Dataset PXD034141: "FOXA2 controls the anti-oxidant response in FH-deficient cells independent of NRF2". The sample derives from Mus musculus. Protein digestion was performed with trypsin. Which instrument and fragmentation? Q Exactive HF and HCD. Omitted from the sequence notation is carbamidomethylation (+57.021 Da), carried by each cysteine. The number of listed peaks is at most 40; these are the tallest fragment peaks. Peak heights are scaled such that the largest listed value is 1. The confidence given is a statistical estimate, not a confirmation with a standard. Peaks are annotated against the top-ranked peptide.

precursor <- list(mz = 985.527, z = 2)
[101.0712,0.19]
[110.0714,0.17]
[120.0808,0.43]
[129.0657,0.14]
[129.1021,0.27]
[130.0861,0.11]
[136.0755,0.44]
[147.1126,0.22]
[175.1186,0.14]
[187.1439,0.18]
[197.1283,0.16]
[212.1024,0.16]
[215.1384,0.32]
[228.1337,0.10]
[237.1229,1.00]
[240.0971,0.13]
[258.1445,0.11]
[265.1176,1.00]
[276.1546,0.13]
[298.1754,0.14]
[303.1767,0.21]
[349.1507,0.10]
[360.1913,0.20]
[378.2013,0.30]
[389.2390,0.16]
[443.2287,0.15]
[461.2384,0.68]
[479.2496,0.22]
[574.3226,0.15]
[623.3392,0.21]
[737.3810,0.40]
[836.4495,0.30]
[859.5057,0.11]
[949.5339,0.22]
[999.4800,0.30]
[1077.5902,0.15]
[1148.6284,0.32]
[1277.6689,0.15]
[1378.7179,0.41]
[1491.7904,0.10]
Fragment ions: [(147.1126, "y1"), (276.1546, "y2"), (389.2390, "y3"), (623.3392, "y5"), (737.3810, "y6"), (836.4495, "y7"), (949.5339, "y8"), (1077.5902, "y9"), (1148.6284, "y10"), (1277.6689, "y11"), (1378.7179, "y12"), (1491.7904, "y13"), (265.1176, "b2"), (378.2013, "b3"), (479.2496, "b4"), (129.1021, "y1-H2O"), (130.0861, "y1-NH3"), (258.1445, "y2-H2O"), (360.1913, "b3-H2O"), (461.2384, "b4-H2O"), (574.3226, "b5-H2O"), (237.1229, "a2"), (187.1439, "internal-LT-CO"), (197.1283, "internal-LT-H2O"), (215.1384, "internal-LT"), (349.1507, "internal-NSF"), (101.0712, "imm Q"), (120.0808, "imm F"), (136.0755, "imm Y")]
Peptide candidates: {"TYLTITEAQLVNSFLEK": "99%"}
Calculated monoisotopic mass: 1969.0408 Da
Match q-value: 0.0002
Protein match: RRP12-like protein (Rrp12, Q6P5B0)
Position in protein: 720-736